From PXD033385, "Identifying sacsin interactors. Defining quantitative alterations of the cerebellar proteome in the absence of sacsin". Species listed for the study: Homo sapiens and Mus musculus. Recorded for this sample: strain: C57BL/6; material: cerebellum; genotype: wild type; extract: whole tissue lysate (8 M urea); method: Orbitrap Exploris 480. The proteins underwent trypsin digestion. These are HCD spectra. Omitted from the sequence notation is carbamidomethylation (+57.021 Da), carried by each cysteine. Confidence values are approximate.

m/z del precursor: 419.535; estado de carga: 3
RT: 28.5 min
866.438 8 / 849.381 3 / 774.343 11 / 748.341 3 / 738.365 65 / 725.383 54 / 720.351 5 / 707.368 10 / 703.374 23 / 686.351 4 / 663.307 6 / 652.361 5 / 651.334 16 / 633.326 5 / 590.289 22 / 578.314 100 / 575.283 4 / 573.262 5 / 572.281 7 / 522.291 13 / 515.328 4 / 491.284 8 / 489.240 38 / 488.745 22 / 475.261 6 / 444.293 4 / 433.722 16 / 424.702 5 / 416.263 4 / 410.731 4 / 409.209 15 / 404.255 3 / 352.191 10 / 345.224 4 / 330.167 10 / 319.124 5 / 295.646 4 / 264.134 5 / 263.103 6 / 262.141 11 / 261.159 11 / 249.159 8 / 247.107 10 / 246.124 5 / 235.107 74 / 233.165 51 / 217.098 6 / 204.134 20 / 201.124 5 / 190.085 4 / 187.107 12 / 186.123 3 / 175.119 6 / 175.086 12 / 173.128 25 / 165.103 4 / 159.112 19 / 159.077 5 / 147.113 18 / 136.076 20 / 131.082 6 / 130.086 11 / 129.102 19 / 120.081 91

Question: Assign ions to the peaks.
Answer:
120.081 immonium F
129.102 y1-H2O
130.086 y1-NH3
136.076 immonium Y
147.113 y1
186.123 y2-H2O
187.107 y2-NH3
204.134 y2
235.107 a2
263.103 b2
295.646 y5++
352.191 y6++
433.722 y7++
475.261 y4
488.745 y8-H2O++
489.240 y8-NH3++
572.281 y5-H2O
573.262 y5-NH3
590.289 y5
686.351 y6-NH3
703.374 y6
866.438 y7

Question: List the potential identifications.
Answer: DFQYIDRDGK [very high]
Probably co-isolated: VSELFDK, 2+, precursor 419.22. Ions: y2 262.141, y3 409.209, y4 522.291, y5 651.334, y6 738.365